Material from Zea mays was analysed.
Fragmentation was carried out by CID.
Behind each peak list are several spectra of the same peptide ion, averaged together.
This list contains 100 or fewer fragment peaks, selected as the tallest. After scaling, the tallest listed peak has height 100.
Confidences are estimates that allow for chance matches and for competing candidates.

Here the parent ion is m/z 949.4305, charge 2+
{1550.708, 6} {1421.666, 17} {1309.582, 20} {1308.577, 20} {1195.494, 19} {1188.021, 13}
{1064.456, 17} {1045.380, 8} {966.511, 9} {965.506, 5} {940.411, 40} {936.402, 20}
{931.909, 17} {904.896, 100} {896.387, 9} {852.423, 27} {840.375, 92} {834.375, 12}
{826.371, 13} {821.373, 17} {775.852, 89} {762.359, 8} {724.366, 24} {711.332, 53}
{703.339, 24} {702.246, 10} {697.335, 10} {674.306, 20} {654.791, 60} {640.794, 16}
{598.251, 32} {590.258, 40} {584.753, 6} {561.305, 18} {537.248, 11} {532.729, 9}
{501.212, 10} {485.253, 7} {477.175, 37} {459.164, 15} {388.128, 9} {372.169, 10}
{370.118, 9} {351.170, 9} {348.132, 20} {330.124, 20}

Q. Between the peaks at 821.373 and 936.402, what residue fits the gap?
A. For a gap of 115.029, the match is aspartate (D), with residue mass 115.027.

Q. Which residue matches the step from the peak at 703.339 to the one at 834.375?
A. Difference 131.036, in line with methionine (M) (residue mass 131.040).

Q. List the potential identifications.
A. GHGVWHFDQMLLEEEA
Confidence: confident, 99%

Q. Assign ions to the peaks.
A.
- y3-H2O, 330.124
- y3, 348.132
- b4, 351.170
- internal EEE-H2O, 370.118
- internal LEE, 372.169
- internal EEE, 388.128
- y4-H2O, 459.164
- y4, 477.175
- internal LLEE, 485.253
- internal LEEE, 501.212
- b9++, 532.729
- b5, 537.248
- y5, 590.258
- b10++, 598.251
- b11++, 654.791
- b6, 674.306
- y6, 703.339
- b12++, 711.332
- b13++, 775.852
- b7, 821.373
- y7, 834.375
- b14++, 840.375
- b15-NH3++, 896.387
- b15++, 904.896
- b8, 936.402
- p-H2O++, 940.411
- b9, 1064.456
- b10, 1195.494
- b11, 1308.577
- b11 13C, 1309.582
- b12, 1421.666
- b13, 1550.708

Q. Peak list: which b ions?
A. b4, b5, b6, b7, b8, b9, b10, b11, b12, b13, b14 and b15.

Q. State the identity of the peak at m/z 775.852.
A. m/z 775.852 corresponds to b13++, i.e. the first 13 residues (GHGVWHFDQMLLE), charge 2+.

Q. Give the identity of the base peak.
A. The ion b15++ accounts for m/z 904.896: the first 15 residues (GHGVWHFDQMLLEEE), charge 2+.

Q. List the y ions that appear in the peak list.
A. y3, y4, y5, y6 and y7.